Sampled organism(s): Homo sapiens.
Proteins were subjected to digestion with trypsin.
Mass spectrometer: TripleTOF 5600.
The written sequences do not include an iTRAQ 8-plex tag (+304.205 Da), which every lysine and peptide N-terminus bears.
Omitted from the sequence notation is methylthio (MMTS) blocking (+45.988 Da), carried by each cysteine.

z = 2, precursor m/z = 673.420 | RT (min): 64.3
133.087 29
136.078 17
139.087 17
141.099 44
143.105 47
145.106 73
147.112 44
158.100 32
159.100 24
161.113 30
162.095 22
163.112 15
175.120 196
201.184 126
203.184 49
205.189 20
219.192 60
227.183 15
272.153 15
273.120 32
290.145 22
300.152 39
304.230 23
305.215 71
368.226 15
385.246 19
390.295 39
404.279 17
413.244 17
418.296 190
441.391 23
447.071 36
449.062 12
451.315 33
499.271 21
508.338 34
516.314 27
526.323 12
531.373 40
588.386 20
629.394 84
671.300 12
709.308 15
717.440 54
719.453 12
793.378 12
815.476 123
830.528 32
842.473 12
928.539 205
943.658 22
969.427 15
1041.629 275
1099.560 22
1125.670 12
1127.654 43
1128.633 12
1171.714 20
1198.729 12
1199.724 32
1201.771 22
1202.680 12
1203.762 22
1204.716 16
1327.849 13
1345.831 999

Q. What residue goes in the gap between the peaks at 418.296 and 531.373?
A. The peaks are 113.077 apart, matching leucine or isoleucine (L/I) with residue mass 113.084.

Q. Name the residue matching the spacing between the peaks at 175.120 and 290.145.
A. The step is 115.025; aspartate (D) has residue mass 115.027 and matches it.

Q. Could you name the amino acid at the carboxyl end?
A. Residue: arginine (R).

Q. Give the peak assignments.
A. 175.120 (y1) | 290.145 (y2) | 516.314 (y4) | 629.394 (y5) | 815.476 (y7) | 928.539 (y8) | 418.296 (b1) | 531.373 (b2) | 717.440 (b4) | 830.528 (b5) | 1171.714 (b8) | 273.120 (y2-NH3) | 390.295 (a1) | 1345.831 (parent) | 300.152 (internal LGE)

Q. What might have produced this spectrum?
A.
* LLGELLLDR (prob. 95%)

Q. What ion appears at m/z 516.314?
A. The peak at m/z 516.314 is the ion y4, which here means the last 4 residues (LLDR), charge 1+.

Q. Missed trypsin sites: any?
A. Missed cleavages: none.